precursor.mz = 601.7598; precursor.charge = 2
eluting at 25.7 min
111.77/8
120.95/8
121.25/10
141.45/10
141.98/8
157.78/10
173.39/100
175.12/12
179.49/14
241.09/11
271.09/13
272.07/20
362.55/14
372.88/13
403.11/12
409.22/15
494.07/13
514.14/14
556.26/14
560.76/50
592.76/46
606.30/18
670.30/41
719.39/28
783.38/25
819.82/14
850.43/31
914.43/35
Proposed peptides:
  QC[Carbamidomethyl]MINM[Oxidation]FSR (prob. 0.99)
Modified residues: carbamidomethylation on C2 and oxidation on M6
Calculated monoisotopic mass: 1201.5042 Da
Error: +0.7 ppm
Explained intensity: 44%
Bonds covered: 5 of 8
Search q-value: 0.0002
Observed mass: 1201.505 Da
Residues whose order the peaks leave open: Q1-C2, M3-I4, F7-S8
Assigned peaks:
175.12  y1
409.22  y3
556.26  y4
670.30  y5
914.43  y7
719.39  y6-CH4SO
850.43  y7-CH4SO
271.09  b2-H2O
272.07  b2-NH3
403.11  b3-NH3
592.76  prec-H2O(2+)

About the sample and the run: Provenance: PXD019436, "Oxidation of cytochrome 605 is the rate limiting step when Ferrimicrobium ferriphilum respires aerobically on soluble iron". Sample organism: Ferrimicrobium acidiphilum DSM 19497. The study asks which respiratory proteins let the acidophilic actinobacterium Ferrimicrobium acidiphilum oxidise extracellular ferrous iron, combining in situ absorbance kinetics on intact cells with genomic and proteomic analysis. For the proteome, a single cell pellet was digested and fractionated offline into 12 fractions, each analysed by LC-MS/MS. Conditions of this sample: run type: fraction series; strain: DSM 19497; material: cells; fraction: basic reverse phase fraction 12. Digestion enzyme: trypsin. Acquisition details: instrument Orbitrap Fusion, fragmentation HCD.